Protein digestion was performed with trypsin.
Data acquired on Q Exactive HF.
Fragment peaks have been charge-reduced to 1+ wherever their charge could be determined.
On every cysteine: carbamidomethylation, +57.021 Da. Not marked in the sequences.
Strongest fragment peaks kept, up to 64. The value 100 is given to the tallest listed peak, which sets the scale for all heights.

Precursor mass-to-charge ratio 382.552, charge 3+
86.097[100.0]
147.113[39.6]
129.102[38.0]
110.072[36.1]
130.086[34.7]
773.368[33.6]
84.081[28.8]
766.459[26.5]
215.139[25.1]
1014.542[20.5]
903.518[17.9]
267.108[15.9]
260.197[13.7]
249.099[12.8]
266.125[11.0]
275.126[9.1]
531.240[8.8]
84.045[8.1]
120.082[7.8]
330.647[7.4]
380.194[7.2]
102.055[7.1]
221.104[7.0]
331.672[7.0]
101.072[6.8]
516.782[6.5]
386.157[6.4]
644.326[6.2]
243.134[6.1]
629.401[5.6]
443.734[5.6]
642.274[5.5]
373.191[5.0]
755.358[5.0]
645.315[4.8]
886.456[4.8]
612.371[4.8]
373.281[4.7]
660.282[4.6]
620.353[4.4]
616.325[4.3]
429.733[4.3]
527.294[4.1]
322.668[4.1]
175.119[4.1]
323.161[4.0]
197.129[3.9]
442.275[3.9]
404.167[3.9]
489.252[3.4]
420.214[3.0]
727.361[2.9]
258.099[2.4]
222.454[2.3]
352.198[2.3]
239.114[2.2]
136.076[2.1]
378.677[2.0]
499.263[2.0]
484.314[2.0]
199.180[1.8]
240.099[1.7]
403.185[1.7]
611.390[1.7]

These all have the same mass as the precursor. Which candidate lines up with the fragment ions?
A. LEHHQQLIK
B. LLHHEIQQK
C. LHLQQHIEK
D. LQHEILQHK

Best fit: A
How many b and y ions does each candidate match? 14 for A, 2 for B, 3 for C and 2 for D.

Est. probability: 0.99
Marked peaks: imm E-H2O = 84.045 | imm K-NH3 = 84.081 | imm L/I = 86.097 | imm Q = 101.072 | imm E = 102.055 | imm H = 110.072 | y1-H2O+ = 129.102 | y1-NH3+ = 130.086 | y1+ = 147.113 | a2+ = 215.139 | internal-EH-CO = 239.114 | b2+ = 243.134 | internal-EH-H2O = 249.099 | y2+ = 260.197 | internal-HQ = 266.125 | internal-EH = 267.108 | internal-HH = 275.126 | b5++ = 323.161 | a3+ = 352.198 | y3+ = 373.281 | b6-NH3++ = 378.677 | b3+ = 380.194 | internal-EHH-H2O = 386.157 | internal-HHQ = 403.185 | internal-EHH = 404.167 | b7++ = 443.734 | y4-NH3+ = 484.314 | y8++ = 516.782 | internal-HHQQ = 531.240 | y5-NH3+ = 612.371 | y5+ = 629.401 | b5+ = 645.315 | b6-H2O+ = 755.358 | y6+ = 766.459 | b6+ = 773.368 | b7+ = 886.456 | y7+ = 903.518 | y8-H2O+ = 1014.542